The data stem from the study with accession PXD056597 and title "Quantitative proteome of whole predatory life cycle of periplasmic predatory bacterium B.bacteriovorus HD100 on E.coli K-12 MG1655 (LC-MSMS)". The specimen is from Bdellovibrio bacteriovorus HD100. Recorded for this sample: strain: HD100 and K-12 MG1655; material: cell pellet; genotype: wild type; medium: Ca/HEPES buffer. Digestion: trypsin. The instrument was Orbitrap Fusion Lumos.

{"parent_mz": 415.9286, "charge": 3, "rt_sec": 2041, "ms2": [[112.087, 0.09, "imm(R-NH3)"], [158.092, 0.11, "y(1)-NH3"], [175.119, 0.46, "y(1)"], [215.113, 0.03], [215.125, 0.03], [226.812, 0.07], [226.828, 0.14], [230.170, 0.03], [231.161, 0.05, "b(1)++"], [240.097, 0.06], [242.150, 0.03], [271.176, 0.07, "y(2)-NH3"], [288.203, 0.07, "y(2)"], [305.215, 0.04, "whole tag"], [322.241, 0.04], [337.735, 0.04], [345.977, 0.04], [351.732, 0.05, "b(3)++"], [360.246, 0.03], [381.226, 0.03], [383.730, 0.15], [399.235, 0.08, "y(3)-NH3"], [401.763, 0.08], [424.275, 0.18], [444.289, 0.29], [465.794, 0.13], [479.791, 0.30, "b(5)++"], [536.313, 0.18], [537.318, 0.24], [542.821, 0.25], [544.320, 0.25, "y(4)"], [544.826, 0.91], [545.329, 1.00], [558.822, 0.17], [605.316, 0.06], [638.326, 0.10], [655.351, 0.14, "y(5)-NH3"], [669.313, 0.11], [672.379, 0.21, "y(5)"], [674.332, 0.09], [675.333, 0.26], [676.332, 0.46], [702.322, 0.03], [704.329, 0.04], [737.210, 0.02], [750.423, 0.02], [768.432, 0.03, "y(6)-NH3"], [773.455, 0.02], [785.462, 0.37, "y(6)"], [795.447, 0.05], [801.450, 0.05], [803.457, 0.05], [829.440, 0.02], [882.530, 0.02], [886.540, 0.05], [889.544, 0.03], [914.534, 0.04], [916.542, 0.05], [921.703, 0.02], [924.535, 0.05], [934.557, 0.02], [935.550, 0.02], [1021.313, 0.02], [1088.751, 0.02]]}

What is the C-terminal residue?
Arginine, symbol R.

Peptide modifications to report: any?
Yes, modified as follows: a TMTpro tag on the N-terminus.

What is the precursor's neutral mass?
From (m/z − 1.00728) × 3 we get 1244.764 Da.

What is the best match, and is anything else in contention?
(tmtpro)-RLQQQLR, 90%

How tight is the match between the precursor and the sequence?
The theoretical m/z is 415.9285, which gives an error of +0.1 ppm.

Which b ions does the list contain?
b1, b3 and b5.